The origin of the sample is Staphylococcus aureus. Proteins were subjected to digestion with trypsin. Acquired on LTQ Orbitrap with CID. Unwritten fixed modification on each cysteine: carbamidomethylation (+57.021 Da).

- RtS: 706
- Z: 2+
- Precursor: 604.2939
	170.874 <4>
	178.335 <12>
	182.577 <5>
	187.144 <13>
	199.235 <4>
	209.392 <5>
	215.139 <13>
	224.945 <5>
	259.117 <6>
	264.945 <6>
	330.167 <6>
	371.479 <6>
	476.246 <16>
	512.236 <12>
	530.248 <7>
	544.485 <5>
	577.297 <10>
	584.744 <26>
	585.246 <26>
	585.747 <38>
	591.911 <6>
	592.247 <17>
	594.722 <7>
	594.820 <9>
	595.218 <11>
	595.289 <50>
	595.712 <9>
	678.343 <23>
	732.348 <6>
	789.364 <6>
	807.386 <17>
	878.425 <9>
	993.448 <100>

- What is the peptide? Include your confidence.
  1. TIDAETTGGNTK (confident, 99%)

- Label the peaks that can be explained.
  476.246	y5
577.297	y6
678.343	y7
807.386	y8
878.425	y9
993.448	y10
215.139	b2
330.167	b3
530.248	b5
732.348	b7
789.364	b8
512.236	b5-H2O
187.144	a2
595.289	precursor-H2O^2

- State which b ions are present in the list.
  b2, b3, b5, b7 and b8.

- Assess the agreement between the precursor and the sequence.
  The error is +0.4 ppm relative to the theoretical m/z of 604.2937.